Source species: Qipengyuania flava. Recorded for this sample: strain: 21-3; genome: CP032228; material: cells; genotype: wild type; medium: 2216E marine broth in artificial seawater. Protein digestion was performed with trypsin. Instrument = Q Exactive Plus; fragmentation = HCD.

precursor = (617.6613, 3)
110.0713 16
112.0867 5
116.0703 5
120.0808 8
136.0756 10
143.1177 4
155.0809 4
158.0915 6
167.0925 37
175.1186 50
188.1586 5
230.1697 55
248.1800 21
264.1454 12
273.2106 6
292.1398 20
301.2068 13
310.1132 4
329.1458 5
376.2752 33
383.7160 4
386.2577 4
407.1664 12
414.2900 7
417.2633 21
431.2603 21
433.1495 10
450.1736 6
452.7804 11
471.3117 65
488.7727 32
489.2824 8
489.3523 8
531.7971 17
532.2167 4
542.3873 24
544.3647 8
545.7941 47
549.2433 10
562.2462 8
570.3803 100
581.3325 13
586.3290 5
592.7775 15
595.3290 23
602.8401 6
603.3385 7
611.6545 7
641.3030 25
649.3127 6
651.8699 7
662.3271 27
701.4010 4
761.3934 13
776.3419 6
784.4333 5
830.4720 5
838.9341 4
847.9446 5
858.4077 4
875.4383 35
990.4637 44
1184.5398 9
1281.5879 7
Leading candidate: [TMT6plex]-AIGVPH[Carbamidomethyl]DNVIVC[Carbamidomethyl]DR (fairly confident, 90%)
Modified residues: a TMT 6/10/11-plex tag on the N-terminus, carbamidomethylation on H6 and carbamidomethylation on C12
Chemical formula: C76[13C]4H132N23[15N]O24S
Calculated mass: 1849.9672 Da
Precursor error: -2.7 ppm
Precursor neutral mass: 1849.962 Da
Labelled peaks: 570.38: b4, 471.31: b3, 230.17: whole tag, 175.12: y1, 545.79: b8^2, 990.46: y8, 875.44: y7, 488.77: b7^2, 662.33: y5, 641.30: y10^2, 542.39: a4, 595.33: b9^2, 431.26: b6^2, 292.14: int(PH[Carbamidomethyl]), 110.07: imm(H), 592.78: y9^2, 301.21: b1, 761.39: y6, 407.17: int(PH[Carbamidomethyl]D), 264.15: int(PH[Carbamidomethyl]-CO), 433.15: y3-NH3, 549.24: y4, 1184.54: y9, 1281.59: y10, 651.87: b10^2, 414.29: b2, 611.65: precursor-H2O^3, 158.09: y1-NH3, 273.21: a1, 450.17: y3, 112.09: imm(R-NH3), 329.15: int(DNV), 586.33: b9-H2O^2, 310.11: int(H[Carbamidomethyl]D), 838.93: b13^2, 532.22: y4-NH3, 701.40: b11^2, 858.41: y7-NH3